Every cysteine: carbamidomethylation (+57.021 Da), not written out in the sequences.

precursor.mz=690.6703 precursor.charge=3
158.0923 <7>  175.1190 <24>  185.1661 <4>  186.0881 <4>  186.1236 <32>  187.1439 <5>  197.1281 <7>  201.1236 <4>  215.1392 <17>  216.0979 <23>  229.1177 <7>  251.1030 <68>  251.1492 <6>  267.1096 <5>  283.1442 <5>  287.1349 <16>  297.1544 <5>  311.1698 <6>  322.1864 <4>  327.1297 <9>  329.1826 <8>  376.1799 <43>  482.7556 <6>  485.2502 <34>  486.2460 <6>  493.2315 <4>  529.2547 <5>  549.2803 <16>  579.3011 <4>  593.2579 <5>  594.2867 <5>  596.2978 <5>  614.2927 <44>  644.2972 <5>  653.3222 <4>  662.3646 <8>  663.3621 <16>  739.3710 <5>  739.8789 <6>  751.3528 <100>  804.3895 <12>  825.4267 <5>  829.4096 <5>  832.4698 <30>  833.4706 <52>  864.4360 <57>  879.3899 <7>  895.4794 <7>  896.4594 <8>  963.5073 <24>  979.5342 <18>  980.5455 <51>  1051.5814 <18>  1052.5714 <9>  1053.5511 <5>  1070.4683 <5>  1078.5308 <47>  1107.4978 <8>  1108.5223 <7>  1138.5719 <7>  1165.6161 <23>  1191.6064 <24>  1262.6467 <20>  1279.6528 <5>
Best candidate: DYGKESQALDVLHEYFR, confident, 99%
Mods: none; Chemical formula: C93H136N24O30; Monoisotopic mass: 2068.9854 Da; Error: +1.8 ppm; Explained intensity: 60%; Bond coverage: 12 of 16; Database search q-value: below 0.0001; Protein: 40S ribosomal protein S12 (MEDL_8657, A0A8S3QDN3); Location: 180-196; Protein's organism: Mytilus edulis; Measured neutral mass: 2068.989 Da; Order not shown by the fragments: D1-Y2, G3-E5, S6-Q7
Labelled peaks: y1+ 175.1190, y2+ 322.1864, y3+ 485.2502, y4+ 614.2927, y5+ 751.3528, y5++ 376.1799, y6+ 864.4360, y7+ 963.5073, y8+ 1078.5308, y9+ 1191.6064, y10+ 1262.6467, y12++ 739.3710, y15++ 896.4594, b5+ 593.2579, b8+ 879.3899, b10+ 1107.4978, y1-NH3+ 158.0923, a2+ 251.1030, internal-GK 186.1236, internal-LD-CO 201.1236, internal-SQ 216.0979, internal-LD 229.1177, internal-LH 251.1492, internal-HE 267.1096, internal-SQA 287.1349, y12++ iso1 739.8789
Likely interfering peptide: LTNAFGLLTLCR, 2+, precursor 689.88. Ions: b2+ 215.1392, b3+ 329.1826, y4+ 549.2803, y5+ 662.3646, y7+ 832.4698, y8+ 979.5342

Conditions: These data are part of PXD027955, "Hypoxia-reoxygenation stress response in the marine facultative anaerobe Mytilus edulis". This sample is of Mytilus edulis origin. Digestion: trypsin. Recorded on Q Exactive.